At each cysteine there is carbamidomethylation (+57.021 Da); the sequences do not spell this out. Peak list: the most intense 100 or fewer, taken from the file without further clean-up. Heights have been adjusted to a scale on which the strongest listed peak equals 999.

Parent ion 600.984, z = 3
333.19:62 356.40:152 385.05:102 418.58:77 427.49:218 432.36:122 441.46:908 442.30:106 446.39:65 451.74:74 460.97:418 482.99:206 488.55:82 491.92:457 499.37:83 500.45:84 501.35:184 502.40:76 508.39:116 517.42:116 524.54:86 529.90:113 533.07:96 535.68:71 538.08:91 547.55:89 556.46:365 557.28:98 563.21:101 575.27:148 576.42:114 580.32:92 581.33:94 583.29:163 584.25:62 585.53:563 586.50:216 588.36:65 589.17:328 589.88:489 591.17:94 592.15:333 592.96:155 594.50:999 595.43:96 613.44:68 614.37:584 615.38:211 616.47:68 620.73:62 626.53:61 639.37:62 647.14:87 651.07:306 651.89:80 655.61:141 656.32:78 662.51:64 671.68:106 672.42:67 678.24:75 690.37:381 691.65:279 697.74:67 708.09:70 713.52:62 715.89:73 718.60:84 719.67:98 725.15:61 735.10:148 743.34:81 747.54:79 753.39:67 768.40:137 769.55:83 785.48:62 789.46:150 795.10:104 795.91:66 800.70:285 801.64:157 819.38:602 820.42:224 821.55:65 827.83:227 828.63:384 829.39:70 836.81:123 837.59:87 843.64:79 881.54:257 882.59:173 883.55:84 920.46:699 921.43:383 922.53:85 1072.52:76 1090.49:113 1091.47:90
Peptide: KKEDIPGLTEDELWK (confident)
Mods: none; Explained intensity: 50%; Cleavages seen: 10 of 14; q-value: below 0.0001; Precursor neutral mass: 1799.930 Da
Annotation:
594.50 y10^2+
441.46 b8^2+
920.46 y7
819.38 y6
614.37 b5
491.92 b9^2+
460.97 y7^2+
921.43 y7 isotope
690.37 y5
556.46 b10^2+
651.07 y11^2+
881.54 b8
820.42 y6 isotope
615.38 b5 isotope
482.99 b9-H2O^2+
501.35 b4
882.59 b8 isotope
356.40 b6^2+
735.10 b13^2+
575.27 y4
768.40 b7
517.42 y8^2+
1090.49 y9
1091.47 y9 isotope
769.55 b7 isotope
502.40 b4 isotope
1072.52 y9-H2O
451.74 y7-H2O^2+
672.42 y5-H2O
446.39 y3
333.19 y2

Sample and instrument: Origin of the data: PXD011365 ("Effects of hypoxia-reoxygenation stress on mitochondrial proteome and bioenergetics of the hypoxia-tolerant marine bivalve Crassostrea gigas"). The biological source of the sample is Magallana gigas. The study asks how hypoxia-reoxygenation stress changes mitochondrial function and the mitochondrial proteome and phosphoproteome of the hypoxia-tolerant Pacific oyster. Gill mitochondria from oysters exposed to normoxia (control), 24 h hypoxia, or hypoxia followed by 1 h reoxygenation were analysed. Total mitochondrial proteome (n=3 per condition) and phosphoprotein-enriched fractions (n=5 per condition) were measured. Sample conditions: material: gill mitochondria; extract: phosphoprotein-enriched mitochondrial proteins. Proteolytic enzyme: trypsin. Low-resolution MS/MS; allow 0.5 m/z on fragment masses.